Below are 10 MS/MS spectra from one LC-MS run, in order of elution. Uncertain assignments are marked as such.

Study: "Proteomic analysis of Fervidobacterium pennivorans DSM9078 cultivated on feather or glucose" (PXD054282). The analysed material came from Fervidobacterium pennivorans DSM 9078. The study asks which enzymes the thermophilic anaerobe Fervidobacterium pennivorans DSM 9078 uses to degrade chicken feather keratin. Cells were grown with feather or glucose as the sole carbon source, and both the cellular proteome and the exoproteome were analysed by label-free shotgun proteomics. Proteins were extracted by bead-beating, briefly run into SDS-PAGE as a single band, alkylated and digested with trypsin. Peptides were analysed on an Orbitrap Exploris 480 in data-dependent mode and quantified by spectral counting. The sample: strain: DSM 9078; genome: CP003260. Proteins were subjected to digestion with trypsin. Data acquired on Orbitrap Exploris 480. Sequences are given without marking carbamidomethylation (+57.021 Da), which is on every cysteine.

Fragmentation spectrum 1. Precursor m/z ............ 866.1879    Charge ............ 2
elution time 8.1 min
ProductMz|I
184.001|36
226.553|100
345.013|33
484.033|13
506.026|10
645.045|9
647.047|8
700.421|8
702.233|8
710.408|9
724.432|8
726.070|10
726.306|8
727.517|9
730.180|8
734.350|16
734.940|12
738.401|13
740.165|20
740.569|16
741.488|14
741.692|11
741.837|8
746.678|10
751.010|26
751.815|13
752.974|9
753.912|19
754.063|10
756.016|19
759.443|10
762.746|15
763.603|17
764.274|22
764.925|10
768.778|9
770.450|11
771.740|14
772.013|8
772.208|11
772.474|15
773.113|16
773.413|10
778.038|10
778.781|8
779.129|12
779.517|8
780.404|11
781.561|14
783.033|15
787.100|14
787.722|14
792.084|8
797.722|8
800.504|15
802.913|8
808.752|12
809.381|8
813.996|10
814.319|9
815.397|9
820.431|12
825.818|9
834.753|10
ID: no reliable match

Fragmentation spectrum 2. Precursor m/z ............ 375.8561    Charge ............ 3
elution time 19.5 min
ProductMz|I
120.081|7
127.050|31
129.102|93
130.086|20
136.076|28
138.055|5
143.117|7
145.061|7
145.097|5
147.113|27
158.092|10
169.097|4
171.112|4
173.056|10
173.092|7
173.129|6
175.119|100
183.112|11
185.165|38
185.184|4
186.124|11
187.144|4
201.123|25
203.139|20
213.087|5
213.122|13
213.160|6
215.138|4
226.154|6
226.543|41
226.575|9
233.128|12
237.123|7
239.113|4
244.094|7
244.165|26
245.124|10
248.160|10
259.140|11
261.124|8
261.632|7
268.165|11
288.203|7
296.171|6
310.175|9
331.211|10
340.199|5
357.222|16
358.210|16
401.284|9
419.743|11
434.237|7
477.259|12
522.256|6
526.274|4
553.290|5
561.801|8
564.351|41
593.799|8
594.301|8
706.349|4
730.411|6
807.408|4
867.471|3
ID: GDDGRYTLTK
ID confidence: 70%
Not ruled out: nothing close
Fragment annotation: 147.113 is y1; 248.160 is y2; 419.743 is y7++; 477.259 is y8++; 173.056 is b2; 129.102 is y1-H2O; 130.086 is y1-NH3; 145.061 is a2; 136.076 is Imm-Y

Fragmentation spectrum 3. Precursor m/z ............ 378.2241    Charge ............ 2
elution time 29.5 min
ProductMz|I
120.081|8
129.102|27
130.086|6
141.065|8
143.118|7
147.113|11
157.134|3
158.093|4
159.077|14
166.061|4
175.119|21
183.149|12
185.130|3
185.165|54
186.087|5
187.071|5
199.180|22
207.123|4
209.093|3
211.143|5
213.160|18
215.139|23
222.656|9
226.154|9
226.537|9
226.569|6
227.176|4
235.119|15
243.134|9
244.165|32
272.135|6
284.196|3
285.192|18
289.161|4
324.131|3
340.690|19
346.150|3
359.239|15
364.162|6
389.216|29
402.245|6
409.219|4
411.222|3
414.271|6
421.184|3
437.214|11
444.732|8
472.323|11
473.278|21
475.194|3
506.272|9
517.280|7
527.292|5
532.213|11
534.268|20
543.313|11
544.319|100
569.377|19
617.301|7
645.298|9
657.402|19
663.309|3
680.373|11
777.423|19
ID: GEPIAIR
ID confidence: 40%
Not ruled out: nothing close
Fragment annotation: 175.119 is y1; 359.239 is y3; 472.323 is y4; 569.377 is y5; 285.192 is y5++; 187.071 is b2; 158.093 is y1-NH3; 159.077 is a2
Likely interfering peptide: IIEPHEGLPK/3 at m/z 378.22, with 147.113 is y1; 227.176 is b2; 244.165 is y2; 414.271 is y4; 543.313 is y5; 680.373 is y6; 777.423 is y7

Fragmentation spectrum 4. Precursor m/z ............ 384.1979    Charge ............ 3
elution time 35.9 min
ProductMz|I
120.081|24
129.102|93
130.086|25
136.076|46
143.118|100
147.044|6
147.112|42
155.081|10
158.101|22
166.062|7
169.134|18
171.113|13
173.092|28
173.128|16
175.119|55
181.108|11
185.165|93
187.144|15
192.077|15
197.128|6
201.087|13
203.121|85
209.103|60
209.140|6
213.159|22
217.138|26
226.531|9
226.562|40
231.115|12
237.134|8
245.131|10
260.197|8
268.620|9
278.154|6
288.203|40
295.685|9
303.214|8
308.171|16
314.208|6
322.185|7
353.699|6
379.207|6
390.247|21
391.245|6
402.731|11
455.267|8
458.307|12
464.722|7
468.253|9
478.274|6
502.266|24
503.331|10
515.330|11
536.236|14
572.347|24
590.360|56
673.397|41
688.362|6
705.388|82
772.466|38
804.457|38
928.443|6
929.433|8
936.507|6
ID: no peptide assigned

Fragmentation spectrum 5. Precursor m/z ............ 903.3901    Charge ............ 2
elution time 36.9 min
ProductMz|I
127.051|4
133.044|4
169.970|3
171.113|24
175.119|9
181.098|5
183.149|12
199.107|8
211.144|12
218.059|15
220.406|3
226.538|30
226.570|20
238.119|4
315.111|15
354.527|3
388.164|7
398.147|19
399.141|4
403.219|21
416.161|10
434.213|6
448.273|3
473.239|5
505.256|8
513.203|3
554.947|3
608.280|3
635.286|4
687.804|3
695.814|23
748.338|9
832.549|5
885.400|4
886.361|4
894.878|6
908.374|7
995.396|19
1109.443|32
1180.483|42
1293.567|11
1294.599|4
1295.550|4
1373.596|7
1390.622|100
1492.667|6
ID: no confident match

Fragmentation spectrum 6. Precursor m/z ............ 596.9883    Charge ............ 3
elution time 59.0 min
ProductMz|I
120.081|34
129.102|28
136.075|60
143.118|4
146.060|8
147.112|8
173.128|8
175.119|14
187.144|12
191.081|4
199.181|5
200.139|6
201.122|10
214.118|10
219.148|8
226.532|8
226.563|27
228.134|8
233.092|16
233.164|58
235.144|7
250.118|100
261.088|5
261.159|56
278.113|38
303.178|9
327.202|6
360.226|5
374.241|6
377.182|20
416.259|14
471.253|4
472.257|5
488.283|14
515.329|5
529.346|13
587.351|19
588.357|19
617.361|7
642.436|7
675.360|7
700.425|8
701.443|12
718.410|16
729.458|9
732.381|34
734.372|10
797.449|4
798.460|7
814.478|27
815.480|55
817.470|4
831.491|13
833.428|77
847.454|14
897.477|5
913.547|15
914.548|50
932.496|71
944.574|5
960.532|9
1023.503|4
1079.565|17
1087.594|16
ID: unassigned
Some peaks fit a peptide that may have been co-isolated: IFVTGCLVQR/2 at m/z 596.83, with 175.119 is y1; 261.159 is b2; 303.178 is y2; 360.226 is b3; 515.329 is y4; 675.360 is y5; 732.381 is y6; 833.428 is y7; 932.496 is y8; 1079.565 is y9

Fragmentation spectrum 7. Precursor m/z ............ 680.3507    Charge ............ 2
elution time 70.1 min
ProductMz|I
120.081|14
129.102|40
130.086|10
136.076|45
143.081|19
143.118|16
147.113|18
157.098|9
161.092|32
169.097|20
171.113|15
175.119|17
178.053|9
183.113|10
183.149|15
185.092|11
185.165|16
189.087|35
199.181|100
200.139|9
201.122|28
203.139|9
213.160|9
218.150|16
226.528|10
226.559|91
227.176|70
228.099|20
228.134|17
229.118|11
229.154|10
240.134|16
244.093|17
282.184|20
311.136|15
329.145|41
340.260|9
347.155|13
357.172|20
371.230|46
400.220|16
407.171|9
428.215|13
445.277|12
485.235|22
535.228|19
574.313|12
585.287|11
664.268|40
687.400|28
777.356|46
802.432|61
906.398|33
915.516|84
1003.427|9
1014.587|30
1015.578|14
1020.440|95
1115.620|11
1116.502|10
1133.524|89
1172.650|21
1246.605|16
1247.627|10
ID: not identified

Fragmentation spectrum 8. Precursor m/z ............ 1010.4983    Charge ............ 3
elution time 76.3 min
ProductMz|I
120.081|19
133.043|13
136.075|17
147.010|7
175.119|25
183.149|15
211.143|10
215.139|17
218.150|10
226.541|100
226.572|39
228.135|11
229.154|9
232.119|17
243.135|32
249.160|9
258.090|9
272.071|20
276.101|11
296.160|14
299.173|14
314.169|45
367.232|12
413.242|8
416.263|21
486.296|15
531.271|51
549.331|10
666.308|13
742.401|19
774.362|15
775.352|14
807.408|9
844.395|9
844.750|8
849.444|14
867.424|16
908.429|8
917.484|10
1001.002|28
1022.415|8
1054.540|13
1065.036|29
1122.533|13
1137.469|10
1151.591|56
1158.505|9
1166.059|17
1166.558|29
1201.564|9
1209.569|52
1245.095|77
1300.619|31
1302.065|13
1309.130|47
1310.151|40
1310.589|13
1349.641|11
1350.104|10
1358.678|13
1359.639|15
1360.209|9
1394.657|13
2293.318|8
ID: ELAVQASSDTNTDVDRNQIQAELDQLR
ID confidence: 90%
Not ruled out: nothing close
Calculated mass: 3028.4697 Da; Intensity explained: 41%; Bonds covered: 12 of 26; Source protein: Flagellin (Ferpe_1849, H9UEF6); Residues whose order the peaks leave open: E1-L2, T10-D13, V14-D15, R16-D24, Q25-L26
Fragment annotation: 175.119 is y1; 416.263 is y3; 742.401 is y12++; 849.444 is y14++; 1065.036 is y18++; 1122.533 is y19++; 1166.059 is y20++; 1209.569 is y21++; 1245.095 is y22++; 1309.130 is y23++; 1358.678 is y24++; 243.135 is b2; 314.169 is b3; 413.242 is b4; 1300.619 is y23-NH3++; 1349.641 is y24-H2O++; 296.160 is b3-H2O; 215.139 is a2; 299.173 is int. AVQ; 1166.558 is y20++ isotope

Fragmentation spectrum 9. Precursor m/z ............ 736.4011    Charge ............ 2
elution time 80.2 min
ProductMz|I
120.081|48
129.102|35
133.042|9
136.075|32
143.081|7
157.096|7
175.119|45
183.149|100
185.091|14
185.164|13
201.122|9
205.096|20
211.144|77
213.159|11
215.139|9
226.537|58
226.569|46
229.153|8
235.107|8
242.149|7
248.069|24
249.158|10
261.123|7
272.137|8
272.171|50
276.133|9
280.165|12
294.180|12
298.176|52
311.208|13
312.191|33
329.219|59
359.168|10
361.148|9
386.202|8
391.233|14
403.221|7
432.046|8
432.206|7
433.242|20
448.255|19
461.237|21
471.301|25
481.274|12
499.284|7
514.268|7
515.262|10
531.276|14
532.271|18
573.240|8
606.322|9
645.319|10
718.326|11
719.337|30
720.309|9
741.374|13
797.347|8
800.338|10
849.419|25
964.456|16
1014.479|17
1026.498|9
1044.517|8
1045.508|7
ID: unassigned

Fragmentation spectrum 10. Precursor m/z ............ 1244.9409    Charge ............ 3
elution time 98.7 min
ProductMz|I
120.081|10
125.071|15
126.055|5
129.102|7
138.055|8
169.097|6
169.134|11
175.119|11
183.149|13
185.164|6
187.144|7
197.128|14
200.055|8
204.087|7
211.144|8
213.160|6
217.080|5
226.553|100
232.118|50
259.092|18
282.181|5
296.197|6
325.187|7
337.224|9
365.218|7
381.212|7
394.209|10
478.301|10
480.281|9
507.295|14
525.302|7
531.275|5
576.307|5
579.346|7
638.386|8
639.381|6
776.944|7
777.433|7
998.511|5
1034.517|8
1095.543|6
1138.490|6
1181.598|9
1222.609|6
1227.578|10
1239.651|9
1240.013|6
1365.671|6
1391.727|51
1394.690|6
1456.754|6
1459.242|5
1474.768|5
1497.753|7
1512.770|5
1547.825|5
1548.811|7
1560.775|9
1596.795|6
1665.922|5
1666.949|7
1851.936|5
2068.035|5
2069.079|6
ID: TIGYSGSILATQSAKEFEGMTPVLIDVYDQNDNR
ID confidence: 40%
Not ruled out: nothing close
Fragment annotation: 175.119 is y1; 1138.490 is y9; 1560.775 is y13; 1227.578 is y21++; 197.128 is b2-H2O; 187.144 is a2; 120.081 is Imm-F